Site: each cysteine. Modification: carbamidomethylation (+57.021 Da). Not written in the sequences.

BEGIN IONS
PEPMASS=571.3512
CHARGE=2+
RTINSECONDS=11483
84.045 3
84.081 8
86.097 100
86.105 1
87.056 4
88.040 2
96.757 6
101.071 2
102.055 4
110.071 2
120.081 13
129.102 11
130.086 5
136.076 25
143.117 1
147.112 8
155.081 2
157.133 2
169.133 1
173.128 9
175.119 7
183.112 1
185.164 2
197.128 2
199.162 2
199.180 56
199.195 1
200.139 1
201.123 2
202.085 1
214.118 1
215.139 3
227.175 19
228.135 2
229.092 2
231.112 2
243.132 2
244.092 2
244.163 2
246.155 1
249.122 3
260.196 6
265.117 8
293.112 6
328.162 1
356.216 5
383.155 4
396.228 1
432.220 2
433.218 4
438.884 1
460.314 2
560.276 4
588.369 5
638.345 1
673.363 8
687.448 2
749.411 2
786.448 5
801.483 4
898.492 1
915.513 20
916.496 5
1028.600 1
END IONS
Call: LINNVQSLLK (prob. 99%)
Modified residues: none | Calculated monoisotopic mass: 1140.6867 Da | Precursor neutral mass: 1140.688 Da | Stretches of unproven order: S7-L8
Annotated peaks: immonium Q-NH3 at 84.045, immonium K-NH3 at 84.081, immonium L/I at 86.097, immonium N at 87.056, immonium Q at 101.071, y1-H2O at 129.102, y1-NH3 at 130.086, y1 at 147.112, internal SL-CO at 173.128, internal SL-H2O at 183.112, a2 at 199.180, internal IN-CO at 200.139, internal SL at 201.123, internal NV at 214.118, b2 at 227.175, internal IN at 228.135, internal NN at 229.092, y2 at 260.196, internal NNV at 328.162, y4 at 460.314, y5 at 588.369, y6 at 687.448, y7 at 801.483, y8-NH3 at 898.492, y8 at 915.513, y9 at 1028.600

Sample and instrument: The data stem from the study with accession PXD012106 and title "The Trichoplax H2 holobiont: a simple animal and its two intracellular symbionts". The sample material stems from Trichoplax sp. H2. Experimental condition: material: whole animals. Proteins were subjected to digestion with trypsin. Run on Q Exactive, fragmented with HCD.